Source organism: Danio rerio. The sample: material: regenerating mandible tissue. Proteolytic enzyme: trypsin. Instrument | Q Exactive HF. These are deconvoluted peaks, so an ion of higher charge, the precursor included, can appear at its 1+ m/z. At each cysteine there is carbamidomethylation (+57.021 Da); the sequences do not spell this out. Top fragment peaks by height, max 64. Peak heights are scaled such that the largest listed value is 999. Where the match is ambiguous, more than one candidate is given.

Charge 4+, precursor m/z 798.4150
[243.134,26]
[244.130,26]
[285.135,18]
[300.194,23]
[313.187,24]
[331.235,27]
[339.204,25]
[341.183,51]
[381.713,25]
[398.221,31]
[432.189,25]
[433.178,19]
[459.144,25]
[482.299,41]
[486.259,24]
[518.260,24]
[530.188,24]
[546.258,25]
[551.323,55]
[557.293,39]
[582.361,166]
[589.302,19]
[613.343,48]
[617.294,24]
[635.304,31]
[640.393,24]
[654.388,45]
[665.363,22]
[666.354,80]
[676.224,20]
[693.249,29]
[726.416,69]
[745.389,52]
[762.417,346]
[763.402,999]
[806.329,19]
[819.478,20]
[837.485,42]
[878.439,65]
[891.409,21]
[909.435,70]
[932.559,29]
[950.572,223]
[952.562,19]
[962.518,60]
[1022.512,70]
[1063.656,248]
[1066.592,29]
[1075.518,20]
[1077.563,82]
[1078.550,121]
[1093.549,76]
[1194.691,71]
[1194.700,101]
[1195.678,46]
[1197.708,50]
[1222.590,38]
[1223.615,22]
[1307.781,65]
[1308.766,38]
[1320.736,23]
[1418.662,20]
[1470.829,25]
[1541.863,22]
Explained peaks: 244.130 is internal-SGV; 331.235 is y3; 341.183 is internal-PSGV; 381.713 is y7 2+; 432.189 is internal-PNGY; 482.299 is internal-PASLL; 551.323 is y5; 582.361 is b6; 613.343 is internal-PASLLM; 654.388 is b13 2+; 665.363 is y6; 745.389 is y7-NH3; 762.417 is y7; 819.478 is b9-H2O; 837.485 is b9; 932.559 is b10-H2O; 950.572 is b10; 962.518 is y9; 1063.656 is b11; 1077.563 is y10; 1194.691 is b12; 1307.781 is b13; 1470.829 is b14; 1541.863 is b15
Match: KLPSGVPASLLMLYADNN(+0.98)DIDSIPNGYLAK (prob. 25%); alternatively KLPSGVPASLLMLYADN(+0.98)NDIDSIPNGYLAK (prob. 25%); alternatively KLPSGVPASLLMLYADNNDIDSIPNGYLAK isolated at M+1 (prob. 15%); alternatively KLPSGVPASLLMLYADNNDIDSIPN(+0.98)GYLAK (prob. 10%)